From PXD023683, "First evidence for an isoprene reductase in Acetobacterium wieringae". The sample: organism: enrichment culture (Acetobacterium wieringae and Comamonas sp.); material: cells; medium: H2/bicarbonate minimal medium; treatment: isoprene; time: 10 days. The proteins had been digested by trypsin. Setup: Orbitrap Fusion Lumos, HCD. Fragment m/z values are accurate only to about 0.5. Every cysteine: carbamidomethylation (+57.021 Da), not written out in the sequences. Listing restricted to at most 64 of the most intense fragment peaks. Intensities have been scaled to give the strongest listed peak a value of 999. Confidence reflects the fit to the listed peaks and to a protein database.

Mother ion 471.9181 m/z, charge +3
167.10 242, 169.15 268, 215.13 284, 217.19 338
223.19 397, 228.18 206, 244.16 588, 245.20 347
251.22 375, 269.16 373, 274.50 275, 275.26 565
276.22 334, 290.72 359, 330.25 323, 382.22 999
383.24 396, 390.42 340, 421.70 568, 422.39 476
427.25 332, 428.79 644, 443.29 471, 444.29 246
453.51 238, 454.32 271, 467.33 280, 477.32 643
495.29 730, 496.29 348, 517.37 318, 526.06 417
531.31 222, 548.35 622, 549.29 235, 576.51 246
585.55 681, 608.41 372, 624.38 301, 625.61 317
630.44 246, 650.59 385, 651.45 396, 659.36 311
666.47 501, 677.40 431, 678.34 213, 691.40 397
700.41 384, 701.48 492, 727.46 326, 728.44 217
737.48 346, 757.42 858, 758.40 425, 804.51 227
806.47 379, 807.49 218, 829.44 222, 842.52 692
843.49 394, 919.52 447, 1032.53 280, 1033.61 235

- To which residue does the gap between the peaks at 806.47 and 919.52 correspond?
  It works out to 113.05, which fits leucine or isoleucine (L/I) (residue mass 113.08).

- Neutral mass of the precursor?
  1412.732 Da, obtained as 3 × (m/z − 1.00728).

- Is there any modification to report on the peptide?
  None.

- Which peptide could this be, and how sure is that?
  IMHLIEEASDKK - 0.99

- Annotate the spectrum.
  y_2 +KK = 275.26; y_3 +D = 390.42; y_4 +S = 477.32; y_5 +A = 548.35; y_6 +E = 677.40; y_7 +E = 806.47; y_8 +I = 919.52; y_9 +L = 1032.53; y_10^2 +H = 585.55; b_3 +IMH = 382.22; b_4 +L = 495.29; b_5 +I = 608.41; b_6 +E = 737.48; y_5-NH3 = 531.31; y_10-H2O^2 = 576.51; b_2-NH3 = 228.18; a_2 = 217.19; a_4 = 467.33; y_5+i = 549.29; y_6+i = 678.34; y_7+i = 807.49; y_9+i = 1033.61

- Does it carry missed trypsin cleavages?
  Yes, 1; the enzyme did not cut after K11.

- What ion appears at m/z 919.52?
  m/z 919.52 is y_8: the last 8 residues (IEEASDKK), charge 1+.

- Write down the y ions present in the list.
  y2, y3, y4, y5, y6, y7, y8, y9 and y10.